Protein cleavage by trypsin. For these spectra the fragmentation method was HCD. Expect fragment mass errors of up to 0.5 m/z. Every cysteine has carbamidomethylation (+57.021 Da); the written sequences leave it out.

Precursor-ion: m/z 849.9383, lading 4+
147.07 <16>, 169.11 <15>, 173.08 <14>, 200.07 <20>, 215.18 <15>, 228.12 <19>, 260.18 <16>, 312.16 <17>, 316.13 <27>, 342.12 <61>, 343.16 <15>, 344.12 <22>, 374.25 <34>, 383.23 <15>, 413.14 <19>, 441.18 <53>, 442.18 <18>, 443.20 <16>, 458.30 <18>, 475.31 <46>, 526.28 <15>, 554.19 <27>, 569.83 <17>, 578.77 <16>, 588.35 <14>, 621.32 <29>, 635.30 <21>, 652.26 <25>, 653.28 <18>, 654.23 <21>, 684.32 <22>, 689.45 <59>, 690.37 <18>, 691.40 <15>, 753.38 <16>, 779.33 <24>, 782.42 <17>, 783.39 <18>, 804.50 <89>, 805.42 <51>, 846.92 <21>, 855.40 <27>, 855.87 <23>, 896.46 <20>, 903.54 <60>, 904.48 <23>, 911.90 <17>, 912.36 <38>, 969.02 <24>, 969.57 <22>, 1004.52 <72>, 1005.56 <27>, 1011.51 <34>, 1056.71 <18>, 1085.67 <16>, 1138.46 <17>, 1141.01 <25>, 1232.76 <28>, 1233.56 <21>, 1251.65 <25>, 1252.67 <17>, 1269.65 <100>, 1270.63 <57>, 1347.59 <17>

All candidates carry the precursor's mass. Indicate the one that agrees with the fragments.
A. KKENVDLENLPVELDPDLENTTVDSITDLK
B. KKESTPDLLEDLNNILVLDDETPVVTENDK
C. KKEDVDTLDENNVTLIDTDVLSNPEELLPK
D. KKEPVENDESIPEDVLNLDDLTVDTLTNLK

Answer: D
Tally of matched b and y ions: 5 for A, 4 for B, 4 for C and 20 for D.

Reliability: 0.99
Identified fragments:
y1: 147.07
y2: 260.18
y3: 374.25
y4-NH3: 458.30
y4: 475.31
b10++: 578.77
y5: 588.35
b11++: 635.30
b18+++ or b12++: 684.32
y6: 689.45
y6 isotope: 690.37
y7: 804.50
y7 isotope: 805.42
b15++: 855.40
y8: 903.54
y8 isotope: 904.48
b16++: 912.36
b17++: 969.02
y9: 1004.52
y9 isotope: 1005.56
b10-H2O: 1138.46
y11: 1232.76
y11 isotope: 1233.56
b11-H2O: 1251.65
b11: 1269.65
b11 isotope: 1270.63
y12: 1347.59